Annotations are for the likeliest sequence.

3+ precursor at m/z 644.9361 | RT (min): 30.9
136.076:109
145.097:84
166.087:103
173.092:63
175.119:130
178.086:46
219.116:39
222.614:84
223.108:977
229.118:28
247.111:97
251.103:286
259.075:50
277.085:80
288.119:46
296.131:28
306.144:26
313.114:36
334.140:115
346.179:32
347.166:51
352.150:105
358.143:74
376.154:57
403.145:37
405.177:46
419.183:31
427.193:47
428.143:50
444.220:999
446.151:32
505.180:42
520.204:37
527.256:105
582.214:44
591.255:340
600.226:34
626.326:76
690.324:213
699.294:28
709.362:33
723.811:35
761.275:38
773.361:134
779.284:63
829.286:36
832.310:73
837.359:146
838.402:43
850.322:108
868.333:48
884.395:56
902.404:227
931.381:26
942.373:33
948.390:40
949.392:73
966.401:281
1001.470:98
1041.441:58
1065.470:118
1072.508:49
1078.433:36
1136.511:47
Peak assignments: 136.08 imm(Y), 145.10 int. TA-CO, 173.09 int. TA, 175.12 y1+, 219.12 int. M[+15.9949]V-CO, 222.61 y4++, 223.11 a2+, 229.12 int. VE, 247.11 int. M[+15.9949]V, 251.10 b2+, 259.08 int. EM[+15.9949]-H2O, 277.09 int. EM[+15.9949], 288.12 int. TAD, 296.13 y5++, 334.14 b3-H2O+, 347.17 y3+, 352.15 b3+, 358.14 int. VEM[+15.9949]-H2O, 376.15 int. VEM[+15.9949], 403.15 int. TADD, 405.18 b4-H2O+, 419.18 y7++, 427.19 y4-NH3+, 444.22 y4+, 520.20 b5-H2O+, 527.26 y5-CH4SO+, 591.26 y5+, 626.33 y6-CH4SO+, 690.32 y6+, 773.36 y7-CH4SO+, 779.28 b8-H2O+, 837.36 y7+, 850.32 b9-H2O+, 868.33 b9+, 902.40 y8-CH4SO+, 948.39 y8-H2O+, 949.39 b10-H2O+, 966.40 y8+, 1001.47 y9-CH4SO+, 1065.47 y9+, 1072.51 y10-CH4SO+, 1078.43 b11-H2O+, 1136.51 y10+
Proposed peptide: SYTADDGSAVEM[+15.9949]VM[+15.9949]PGDR
Certainty: 0.99
PTMs: oxidation on M12 and oxidation on M14; Error: -0.6 ppm; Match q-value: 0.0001; Protein: Elongation factor Tu (tuf, P74227); Protein positions: 344-361; Neutral mass: 1931.786 Da

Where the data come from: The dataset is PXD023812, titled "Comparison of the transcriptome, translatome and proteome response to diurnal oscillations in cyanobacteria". Species: Synechocystis sp. PCC 6803 substr. GT-I. Conditions of this sample: strain: PCC 6803 substrain GT-I; material: cells; medium: BG-11; setting: turbidostat photobioreactor, artificial day-night light regime, 7% CO2. Protein cleavage by trypsin. Note that the data were acquired on Q Exactive HF with HCD fragmentation.